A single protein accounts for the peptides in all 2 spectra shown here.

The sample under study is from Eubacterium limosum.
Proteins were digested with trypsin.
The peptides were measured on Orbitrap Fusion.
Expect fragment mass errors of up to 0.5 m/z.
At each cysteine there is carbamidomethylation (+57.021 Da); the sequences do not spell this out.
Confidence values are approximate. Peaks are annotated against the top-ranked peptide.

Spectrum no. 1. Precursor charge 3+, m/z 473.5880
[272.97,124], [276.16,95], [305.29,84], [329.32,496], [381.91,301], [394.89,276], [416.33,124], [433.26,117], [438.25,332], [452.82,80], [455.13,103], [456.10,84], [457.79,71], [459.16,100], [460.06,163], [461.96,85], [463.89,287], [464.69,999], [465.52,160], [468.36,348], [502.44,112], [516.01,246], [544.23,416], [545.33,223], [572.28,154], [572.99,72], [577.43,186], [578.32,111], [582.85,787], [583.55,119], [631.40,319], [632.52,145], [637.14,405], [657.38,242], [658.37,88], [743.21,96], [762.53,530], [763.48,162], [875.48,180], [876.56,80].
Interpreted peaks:
- 272.97: b5++
- 276.16: y2
- 329.32: b6++
- 381.91: y6++
- 394.89: b7++
- 416.33: b4
- 438.25: y7++
- 459.16: b8++
- 502.44: y4 or y8++
- 516.01: b9++
- 544.23: b5
- 572.28: b10++
- 631.40: y5
- 632.52: y5 13C
- 637.14: b11++
- 657.38: b6
- 658.37: b6 13C
- 762.53: y6
- 763.48: y6 13C
- 875.48: y7
- 876.56: y7 13C
Putative IDs: {"RAGMQIMELLEK": "99%"}

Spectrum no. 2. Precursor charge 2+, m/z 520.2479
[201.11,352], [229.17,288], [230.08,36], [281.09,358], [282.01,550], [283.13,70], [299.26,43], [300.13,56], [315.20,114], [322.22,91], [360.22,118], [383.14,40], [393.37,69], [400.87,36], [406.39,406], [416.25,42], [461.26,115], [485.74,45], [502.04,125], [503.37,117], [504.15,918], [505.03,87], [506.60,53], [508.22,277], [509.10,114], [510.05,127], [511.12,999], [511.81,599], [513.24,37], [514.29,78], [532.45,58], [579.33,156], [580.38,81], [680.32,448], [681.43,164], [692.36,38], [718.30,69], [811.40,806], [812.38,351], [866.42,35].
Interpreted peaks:
- 201.11: a2
- 229.17: b2
- 322.22: y2
- 360.22: b3
- 393.37: y3
- 406.39: y7++
- 461.26: b4
- 508.22: y4
- 509.10: y4 13C
- 511.12: precursor-H2O++
- 514.29: b5-H2O
- 532.45: b5
- 579.33: y5
- 680.32: y6
- 681.43: y6 13C
- 718.30: b7
- 811.40: y7
- 812.38: y7 13C
Putative IDs: {"DIMTADAFR": "99%"}

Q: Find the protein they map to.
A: Dihydroxy-acid dehydratase (ilvD, A0ABT5USW9).

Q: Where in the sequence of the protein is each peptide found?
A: RAGMQIMELLEK (230-241), DIMTADAFR (247-255).

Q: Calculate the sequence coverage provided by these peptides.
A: Of the 552 residues in the protein, the peptides cover 21, or 4%.